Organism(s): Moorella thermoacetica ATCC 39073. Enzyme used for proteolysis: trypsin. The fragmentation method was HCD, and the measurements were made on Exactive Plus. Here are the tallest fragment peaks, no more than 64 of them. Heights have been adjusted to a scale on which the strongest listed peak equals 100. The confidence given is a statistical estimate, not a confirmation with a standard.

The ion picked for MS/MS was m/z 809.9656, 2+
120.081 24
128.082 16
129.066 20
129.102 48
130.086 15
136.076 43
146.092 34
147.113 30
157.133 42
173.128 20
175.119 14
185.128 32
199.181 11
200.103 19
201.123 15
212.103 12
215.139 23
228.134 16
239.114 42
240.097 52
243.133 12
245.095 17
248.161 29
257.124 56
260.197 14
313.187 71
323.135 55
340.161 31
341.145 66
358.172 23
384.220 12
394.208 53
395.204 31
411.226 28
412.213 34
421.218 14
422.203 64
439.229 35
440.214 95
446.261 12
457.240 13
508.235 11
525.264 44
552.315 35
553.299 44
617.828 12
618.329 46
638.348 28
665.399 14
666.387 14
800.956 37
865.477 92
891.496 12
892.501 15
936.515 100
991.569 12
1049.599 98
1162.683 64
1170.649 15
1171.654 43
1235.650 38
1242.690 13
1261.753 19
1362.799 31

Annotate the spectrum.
{"y1 +K": 147.11, "y2 +T": 248.16, "y3 +Y": 411.23, "y4 +N": 525.26, "y5 +L": 638.35, "y8 +GGL": 865.48, "y9 +A": 936.52, "y10 +L": 1049.60, "y11 +I": 1162.68, "y12 +V": 1261.75, "y13 +T": 1362.80, "b2 +QQ": 257.12, "b3 +T": 358.17, "b4 +V": 457.24, "y1-H2O": 129.10, "y1-NH3": 130.09, "y4-NH3": 508.24, "b2-H2O": 239.11, "b2-NH3": 240.10, "b3-H2O": 340.16, "b3-NH3": 341.15, "b4-H2O": 439.23, "b4-NH3": 440.21, "b5-H2O": 552.32, "b5-NH3": 553.30, "b6-H2O": 665.40, "b6-NH3": 666.39, "parent-H2O^2": 800.96, "internal AG": 129.07, "internal LA-CO": 157.13, "internal TV-CO": 173.13, "internal LA": 185.13, "internal TV": 201.12, "internal LN": 228.13, "imm. Y": 136.08}

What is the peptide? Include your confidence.
QQTVILAGGLLNYTK, 0.99

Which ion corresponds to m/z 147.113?
Ion y1 is the peak at m/z 147.113: the last residue (K), charge 1+.

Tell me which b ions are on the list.
b2, b3 and b4.